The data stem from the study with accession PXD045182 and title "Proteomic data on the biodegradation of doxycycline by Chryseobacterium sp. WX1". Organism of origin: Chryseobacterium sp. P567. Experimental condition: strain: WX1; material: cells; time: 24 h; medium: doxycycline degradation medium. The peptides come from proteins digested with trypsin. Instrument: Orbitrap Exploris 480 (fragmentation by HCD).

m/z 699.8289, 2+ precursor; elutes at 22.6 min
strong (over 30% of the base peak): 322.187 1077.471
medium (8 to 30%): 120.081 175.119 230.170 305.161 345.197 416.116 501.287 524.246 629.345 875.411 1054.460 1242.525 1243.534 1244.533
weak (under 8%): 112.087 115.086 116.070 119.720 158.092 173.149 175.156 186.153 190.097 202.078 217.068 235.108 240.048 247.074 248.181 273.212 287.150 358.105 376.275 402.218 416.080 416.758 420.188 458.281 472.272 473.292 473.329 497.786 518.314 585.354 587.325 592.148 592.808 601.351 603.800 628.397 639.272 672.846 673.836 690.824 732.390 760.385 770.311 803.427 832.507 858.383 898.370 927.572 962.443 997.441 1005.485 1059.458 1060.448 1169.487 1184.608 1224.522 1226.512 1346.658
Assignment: [TMT6plex]-N[Deamidated]GVQMDSDFR
Certainty: 99%
Modified residues: a TMT 6/10/11-plex tag on the N-terminus and deamidation on N1
Calculated mass: 1397.6448 Da
Error: -1.1 ppm
Bonds covered: 9 of 9
Measured neutral mass: 1397.643 Da
Order not shown by the fragments: none
Fragment matches: [(112.087, "imm(R-NH3)"), (120.081, "imm(F)"), (158.092, "y1-NH3"), (175.119, "y1"), (230.170, "whole tag"), (247.074, "internal MD"), (305.161, "y2-NH3"), (322.187, "y2"), (345.197, "b1"), (402.218, "b2"), (420.188, "y3-NH3"), (473.292, "a3"), (501.287, "b3"), (524.246, "y4"), (601.351, "a4"), (629.345, "b4"), (639.272, "y5"), (690.824, "precursor-H2O 2+"), (732.390, "a5"), (760.385, "b5"), (770.311, "y6"), (858.383, "b6-NH3"), (875.411, "b6"), (898.370, "y7"), (962.443, "b7"), (997.441, "y8"), (1054.460, "y9"), (1059.458, "b8-H2O"), (1060.448, "b8-NH3"), (1077.471, "b8")]